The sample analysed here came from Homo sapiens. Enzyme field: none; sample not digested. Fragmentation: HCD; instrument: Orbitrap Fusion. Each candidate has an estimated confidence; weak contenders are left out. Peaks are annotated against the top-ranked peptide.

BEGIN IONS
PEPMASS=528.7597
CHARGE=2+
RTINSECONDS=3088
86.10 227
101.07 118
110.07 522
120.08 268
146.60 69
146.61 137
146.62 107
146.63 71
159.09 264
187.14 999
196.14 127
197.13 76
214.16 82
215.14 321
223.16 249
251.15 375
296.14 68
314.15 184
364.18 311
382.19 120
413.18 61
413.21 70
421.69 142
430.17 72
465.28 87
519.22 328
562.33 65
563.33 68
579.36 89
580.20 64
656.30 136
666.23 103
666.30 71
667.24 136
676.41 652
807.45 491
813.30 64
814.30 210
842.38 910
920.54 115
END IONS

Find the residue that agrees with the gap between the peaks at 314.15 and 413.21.
With a residue mass of 99.07, valine (V) matches the gap of 99.06.

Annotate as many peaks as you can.
* 314.15 = y_3 +HSA
* 413.21 = y_4 +V
* 656.30 = y_6 +NE
* 842.38 = y_7 +W
* 421.69 = y_7²⁺
* 215.14 = b_2 +TI
* 296.14 = y_3-H2O
* 413.18 = y_7-NH3²⁺
* 197.13 = b_2-H2O
* 187.14 = a_2
* 430.17 = int(WNE)
* 86.10 = immonium L/I
* 110.07 = immonium H
* 159.09 = immonium W

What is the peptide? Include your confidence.
TIWNEVHSA
Confidence in the match: 0.99
Probably mixed in: HLMPPPPRL/2 at m/z 529.30, with b_2 251.15, b_3 382.19, y_5 579.36, y_6 676.41, y_7 807.45, y_8 920.54